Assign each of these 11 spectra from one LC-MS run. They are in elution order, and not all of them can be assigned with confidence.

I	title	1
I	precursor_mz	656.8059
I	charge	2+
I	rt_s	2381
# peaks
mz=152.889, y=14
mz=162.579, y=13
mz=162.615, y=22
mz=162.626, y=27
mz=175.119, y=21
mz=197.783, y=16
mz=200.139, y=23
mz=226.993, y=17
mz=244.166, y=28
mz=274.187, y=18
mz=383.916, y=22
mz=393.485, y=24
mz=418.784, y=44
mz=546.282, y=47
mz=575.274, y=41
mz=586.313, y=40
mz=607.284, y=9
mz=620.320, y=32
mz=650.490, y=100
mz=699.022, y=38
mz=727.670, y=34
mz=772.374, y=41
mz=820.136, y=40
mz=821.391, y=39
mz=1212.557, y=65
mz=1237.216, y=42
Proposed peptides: no reliable match

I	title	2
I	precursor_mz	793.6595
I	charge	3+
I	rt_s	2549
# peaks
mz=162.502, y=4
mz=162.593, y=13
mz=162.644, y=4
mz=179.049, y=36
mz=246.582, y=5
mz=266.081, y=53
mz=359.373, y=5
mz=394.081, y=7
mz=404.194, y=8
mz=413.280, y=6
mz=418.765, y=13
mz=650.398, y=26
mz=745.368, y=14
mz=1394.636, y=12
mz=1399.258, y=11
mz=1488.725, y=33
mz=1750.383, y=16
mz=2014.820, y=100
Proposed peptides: {"AC[Carbamidomethyl]THSDSTEGVGQVSHTMEVSC[Carbamidomethyl]": "60%"}
Annotated peaks: 2014.820 b19 | 266.081 y2 | 179.049 y1

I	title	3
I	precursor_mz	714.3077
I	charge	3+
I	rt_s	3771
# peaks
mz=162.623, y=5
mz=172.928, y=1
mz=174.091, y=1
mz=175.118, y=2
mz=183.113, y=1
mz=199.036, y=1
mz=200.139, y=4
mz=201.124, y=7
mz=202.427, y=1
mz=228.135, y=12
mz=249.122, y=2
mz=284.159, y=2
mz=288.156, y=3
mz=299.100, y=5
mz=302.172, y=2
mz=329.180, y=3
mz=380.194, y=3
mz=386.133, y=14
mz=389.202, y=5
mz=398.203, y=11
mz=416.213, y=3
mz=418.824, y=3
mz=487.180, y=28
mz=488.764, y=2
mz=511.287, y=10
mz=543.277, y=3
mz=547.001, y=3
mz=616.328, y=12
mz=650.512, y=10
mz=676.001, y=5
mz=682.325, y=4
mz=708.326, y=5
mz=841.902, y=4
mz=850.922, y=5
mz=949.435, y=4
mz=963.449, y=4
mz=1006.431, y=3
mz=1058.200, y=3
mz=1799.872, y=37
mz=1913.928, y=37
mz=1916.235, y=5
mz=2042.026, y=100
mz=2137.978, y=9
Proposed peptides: no peptide assigned

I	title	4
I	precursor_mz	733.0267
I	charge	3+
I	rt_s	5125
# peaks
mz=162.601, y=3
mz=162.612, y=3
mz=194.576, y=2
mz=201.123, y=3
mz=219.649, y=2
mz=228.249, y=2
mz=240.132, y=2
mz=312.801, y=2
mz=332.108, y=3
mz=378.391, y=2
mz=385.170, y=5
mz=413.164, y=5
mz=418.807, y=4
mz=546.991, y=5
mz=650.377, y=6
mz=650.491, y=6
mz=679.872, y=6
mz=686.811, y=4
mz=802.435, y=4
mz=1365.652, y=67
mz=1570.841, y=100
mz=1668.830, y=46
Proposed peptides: unidentified

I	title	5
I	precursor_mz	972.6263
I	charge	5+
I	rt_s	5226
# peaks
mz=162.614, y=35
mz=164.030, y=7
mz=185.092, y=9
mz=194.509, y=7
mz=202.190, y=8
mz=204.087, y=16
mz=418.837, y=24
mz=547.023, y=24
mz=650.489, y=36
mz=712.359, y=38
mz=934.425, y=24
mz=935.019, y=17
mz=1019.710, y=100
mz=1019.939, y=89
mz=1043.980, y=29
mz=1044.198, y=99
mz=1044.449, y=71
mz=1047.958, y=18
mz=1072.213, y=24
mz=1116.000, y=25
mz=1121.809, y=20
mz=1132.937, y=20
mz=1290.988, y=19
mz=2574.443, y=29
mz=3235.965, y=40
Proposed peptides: unknown

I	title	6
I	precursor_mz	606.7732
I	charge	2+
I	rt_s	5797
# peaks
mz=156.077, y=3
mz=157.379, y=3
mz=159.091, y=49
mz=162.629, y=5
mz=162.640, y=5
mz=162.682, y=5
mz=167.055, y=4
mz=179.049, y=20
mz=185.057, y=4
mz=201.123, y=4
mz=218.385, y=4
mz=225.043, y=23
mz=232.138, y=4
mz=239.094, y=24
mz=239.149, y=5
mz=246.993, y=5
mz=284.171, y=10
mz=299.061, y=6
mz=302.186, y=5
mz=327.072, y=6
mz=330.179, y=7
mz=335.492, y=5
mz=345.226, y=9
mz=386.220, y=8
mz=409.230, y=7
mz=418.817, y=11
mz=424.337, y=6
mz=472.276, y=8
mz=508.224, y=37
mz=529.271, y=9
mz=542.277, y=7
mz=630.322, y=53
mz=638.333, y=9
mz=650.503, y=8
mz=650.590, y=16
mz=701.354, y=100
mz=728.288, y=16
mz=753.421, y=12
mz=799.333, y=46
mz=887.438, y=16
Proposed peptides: {"GGLWATDS[Phospho]LGR": "75%", "GGLWAT[Phospho]DSLGR": "5%"}
Annotated peaks for the first candidate: 701.354 y7-H3PO4 | 630.322 y6-H3PO4 | 159.091 imm(W) | 799.333 y7 | 887.438 y8-H3PO4 | 728.288 y6 | 529.271 y5-H3PO4 | 345.226 y3 | 232.138 y2

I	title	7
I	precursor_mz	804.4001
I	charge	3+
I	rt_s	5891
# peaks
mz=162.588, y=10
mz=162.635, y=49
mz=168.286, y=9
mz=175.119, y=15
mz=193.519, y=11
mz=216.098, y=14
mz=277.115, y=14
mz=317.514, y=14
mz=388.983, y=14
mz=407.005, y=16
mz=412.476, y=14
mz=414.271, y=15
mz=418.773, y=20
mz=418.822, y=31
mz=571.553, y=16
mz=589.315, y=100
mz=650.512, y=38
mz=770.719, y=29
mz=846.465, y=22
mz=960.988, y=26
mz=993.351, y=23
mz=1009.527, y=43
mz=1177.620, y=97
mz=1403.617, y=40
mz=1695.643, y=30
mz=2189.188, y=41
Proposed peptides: {"NTPTKSLPDLS[Phospho]PAYLDLDSKR": "65%", "NTPTKS[Phospho]LPDLSPAYLDLDSKR": "15%", "NTPT[Phospho]KSLPDLSPAYLDLDSKR": "5%"}
Annotated peaks for the first candidate: 589.315 y10^2 | 1177.620 y10 | 1009.527 y8 | 846.465 y7 | 175.119 y1 | 216.098 b2

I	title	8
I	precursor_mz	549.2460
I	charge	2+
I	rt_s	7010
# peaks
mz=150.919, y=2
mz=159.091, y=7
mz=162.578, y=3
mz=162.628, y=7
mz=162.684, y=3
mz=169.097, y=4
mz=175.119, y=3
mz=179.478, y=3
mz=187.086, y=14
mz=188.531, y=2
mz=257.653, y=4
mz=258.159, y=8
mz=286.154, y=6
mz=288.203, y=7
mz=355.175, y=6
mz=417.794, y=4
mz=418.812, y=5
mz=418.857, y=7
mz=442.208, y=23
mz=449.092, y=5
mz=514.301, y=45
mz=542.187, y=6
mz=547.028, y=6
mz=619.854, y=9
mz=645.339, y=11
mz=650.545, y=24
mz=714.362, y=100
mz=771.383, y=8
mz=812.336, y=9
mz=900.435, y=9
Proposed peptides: {"VWS[Phospho]MPEIR": "95%"}
Annotated peaks: 714.362 y6-H3PO4 | 514.301 y4 | 645.339 y5 | 900.435 y7-H3PO4 | 812.336 y6 | 258.159 a2 | 288.203 y2 | 159.091 imm(W) | 355.175 b3-H3PO4 | 286.154 b2 | 257.653 y4^2 | 175.119 y1

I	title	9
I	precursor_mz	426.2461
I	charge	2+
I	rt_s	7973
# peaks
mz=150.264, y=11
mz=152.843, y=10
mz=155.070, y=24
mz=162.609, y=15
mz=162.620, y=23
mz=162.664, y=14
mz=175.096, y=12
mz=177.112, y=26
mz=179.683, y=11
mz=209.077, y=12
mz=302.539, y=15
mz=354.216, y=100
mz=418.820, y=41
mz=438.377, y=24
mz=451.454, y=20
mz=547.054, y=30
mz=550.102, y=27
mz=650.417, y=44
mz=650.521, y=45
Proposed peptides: {"SNKPIHR": "25%", "SNKPLHR": "25%"}
Annotated peaks for the first candidate: 650.417 y5

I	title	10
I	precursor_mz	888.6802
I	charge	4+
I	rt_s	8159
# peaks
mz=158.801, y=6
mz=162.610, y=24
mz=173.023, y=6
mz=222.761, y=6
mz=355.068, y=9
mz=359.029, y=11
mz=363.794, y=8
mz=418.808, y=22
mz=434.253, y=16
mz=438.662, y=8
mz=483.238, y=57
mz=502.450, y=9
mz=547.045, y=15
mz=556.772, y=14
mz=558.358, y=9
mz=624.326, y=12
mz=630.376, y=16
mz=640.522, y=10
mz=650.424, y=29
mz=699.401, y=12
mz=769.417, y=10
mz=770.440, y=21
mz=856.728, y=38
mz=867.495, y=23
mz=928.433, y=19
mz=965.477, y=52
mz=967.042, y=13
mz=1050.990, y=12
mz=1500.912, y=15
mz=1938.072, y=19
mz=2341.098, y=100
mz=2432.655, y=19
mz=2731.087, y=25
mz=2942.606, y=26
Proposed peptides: {"FGHGSAELENC[Carbamidomethyl]LYVVGGHTAIAGVFPAS[Phospho]PSVSLK": "60%"}
Annotated peaks: 2341.098 b23 | 483.238 y9^2 | 965.477 y9 | 867.495 y9-H3PO4 | 770.440 y8-H3PO4 | 928.433 b9 | 630.376 y6 | 434.253 y9-H3PO4^2 | 556.772 y10^2 | 699.401 y7-H3PO4

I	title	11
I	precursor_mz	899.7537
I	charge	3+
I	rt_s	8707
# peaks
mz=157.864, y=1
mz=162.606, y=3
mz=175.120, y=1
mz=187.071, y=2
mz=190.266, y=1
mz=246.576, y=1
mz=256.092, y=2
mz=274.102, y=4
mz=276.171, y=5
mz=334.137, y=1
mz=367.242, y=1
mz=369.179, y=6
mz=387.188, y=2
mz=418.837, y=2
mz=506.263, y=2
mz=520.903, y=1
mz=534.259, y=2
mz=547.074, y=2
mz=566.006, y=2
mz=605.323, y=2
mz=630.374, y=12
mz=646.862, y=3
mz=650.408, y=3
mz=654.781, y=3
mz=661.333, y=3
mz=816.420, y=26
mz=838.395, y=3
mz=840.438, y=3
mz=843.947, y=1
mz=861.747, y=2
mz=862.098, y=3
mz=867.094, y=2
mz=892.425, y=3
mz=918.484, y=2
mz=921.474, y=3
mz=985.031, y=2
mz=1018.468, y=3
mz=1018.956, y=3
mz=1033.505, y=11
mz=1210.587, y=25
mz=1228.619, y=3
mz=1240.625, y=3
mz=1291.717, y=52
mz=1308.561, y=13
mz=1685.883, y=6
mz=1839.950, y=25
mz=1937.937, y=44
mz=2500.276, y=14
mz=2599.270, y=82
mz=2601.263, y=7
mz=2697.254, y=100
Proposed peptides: no confident match

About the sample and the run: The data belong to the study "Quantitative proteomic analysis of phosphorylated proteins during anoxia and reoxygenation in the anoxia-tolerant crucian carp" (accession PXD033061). Organism(s): Carassius carassius. Sample conditions: material: brain; extract: phosphopeptides (TiO2 enrichment). The proteins had been digested by trypsin. Instrument used: Q Exactive.